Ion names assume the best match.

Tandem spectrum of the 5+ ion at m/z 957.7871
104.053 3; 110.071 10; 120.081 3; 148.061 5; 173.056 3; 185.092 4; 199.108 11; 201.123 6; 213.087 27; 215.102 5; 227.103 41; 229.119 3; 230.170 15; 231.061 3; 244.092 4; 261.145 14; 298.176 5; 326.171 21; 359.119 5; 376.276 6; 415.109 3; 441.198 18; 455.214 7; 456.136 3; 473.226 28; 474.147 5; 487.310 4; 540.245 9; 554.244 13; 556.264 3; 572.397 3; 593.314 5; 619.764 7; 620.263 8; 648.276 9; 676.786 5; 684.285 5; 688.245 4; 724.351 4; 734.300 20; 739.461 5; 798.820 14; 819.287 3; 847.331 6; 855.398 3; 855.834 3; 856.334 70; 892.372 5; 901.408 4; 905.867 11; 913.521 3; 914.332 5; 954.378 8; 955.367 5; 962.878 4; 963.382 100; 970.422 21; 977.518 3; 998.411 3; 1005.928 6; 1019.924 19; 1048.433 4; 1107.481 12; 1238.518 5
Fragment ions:
- 148.061: y1 +E
- 261.145: y2 +L
- 473.226: y4 +PD
- 620.263: y5 +M[Oxidation]
- 977.518: y6 +K[TMT6plex]
- 593.314: b3 +[TMT6plex]-FSE
- 724.351: b4 +M
- 855.398: b5 +M
- 970.422: b6 +D
- 1107.481: b7 +H
- 554.244: b7²⁺
- 1238.518: b8 +M
- 619.764: b8²⁺
- 648.276: b9²⁺ +G
- 676.786: b10²⁺ +G
- 734.300: b11²⁺ +D
- 798.820: b12²⁺ +E
- 856.334: b13²⁺ +D
- 905.867: b14²⁺ +V
- 963.382: b15²⁺ +D
- 1019.924: b16²⁺ +L
- 455.214: y4-H2O
- 556.264: y5-CH4SO
- 913.521: y6-CH4SO
- 847.331: b13-H2O²⁺
- 954.378: prec-NH3⁵⁺
- 173.056: internal GD
- 185.092: internal PD-CO
- 199.108: internal PE-CO
- 201.123: internal DL-CO
- 213.087: internal PD
- 215.102: internal DV
- 227.103: internal PE
- 229.119: internal DL
- 231.061: internal DD
- 244.092: internal QD
- 326.171: internal DLP
- 359.119: internal GGDE
- 441.198: internal PEVD
- 487.310: internal EK[TMT6plex]
- 104.053: immonium M
- 110.071: immonium H
- 120.081: immonium F
- 230.170: whole tag
Suggested sequence: [TMT6plex]-FSEMMDHMGGDEDVDLPEVDGADDDSQDS[Phospho]DDEK[TMT6plex]M[Oxidation]PDLE (prob. 55%); alternatively [TMT6plex]-FSEMMDHMGGDEDVDLPEVDGADDDS[Phospho]QDSDDEK[TMT6plex]M[Oxidation]PDLE (prob. 45%)
The site of the modification is ambiguous.

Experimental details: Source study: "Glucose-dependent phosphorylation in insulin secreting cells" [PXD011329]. Source species: Rattus norvegicus. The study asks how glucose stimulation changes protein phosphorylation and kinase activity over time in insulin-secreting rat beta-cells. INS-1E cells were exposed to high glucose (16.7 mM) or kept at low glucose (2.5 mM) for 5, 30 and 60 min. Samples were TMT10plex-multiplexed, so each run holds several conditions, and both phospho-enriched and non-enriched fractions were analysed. Conditions of this sample: strain: INS-1E; material: cell lysate; medium: Krebs-Ringer bicarbonate HEPES buffer; extract: TiO2 phosphopeptide-enriched; multiplexed conditions: high glucose 16.7 mM and low glucose 2.5 mM at 5, 30 and 60 min. Protease used: trypsin. The peptides were measured on LTQ Orbitrap Elite.